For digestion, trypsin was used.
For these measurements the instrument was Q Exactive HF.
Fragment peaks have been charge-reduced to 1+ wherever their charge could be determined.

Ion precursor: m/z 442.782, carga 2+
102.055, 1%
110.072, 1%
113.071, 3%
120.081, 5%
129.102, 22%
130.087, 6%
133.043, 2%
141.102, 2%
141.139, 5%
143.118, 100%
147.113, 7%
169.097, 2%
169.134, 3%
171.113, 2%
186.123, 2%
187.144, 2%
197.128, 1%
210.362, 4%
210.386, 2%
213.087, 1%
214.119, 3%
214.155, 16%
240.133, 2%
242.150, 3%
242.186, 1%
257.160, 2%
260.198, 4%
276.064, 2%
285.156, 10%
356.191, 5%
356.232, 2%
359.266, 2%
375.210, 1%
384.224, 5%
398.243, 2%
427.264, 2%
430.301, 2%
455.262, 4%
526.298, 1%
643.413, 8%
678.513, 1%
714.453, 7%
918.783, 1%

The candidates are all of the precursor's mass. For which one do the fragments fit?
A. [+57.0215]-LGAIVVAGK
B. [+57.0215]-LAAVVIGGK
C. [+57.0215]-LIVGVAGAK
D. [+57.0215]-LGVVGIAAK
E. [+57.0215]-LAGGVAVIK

Choose E, [+57.0215]-LAGGVAVIK.

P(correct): 0.90
Peak identities: 129.102 y1-H2O, 130.087 y1-NH3, 143.118 a1, 147.113 y1, 171.113 b1, 214.119 int. GGV, 214.155 a2, 242.150 b2, 242.186 y2-H2O, 260.198 y2, 285.156 int. AGGV, 356.191 b4, 359.266 y3, 427.264 a5, 430.301 y4, 455.262 b5, 526.298 b6, 643.413 y7, 714.453 y8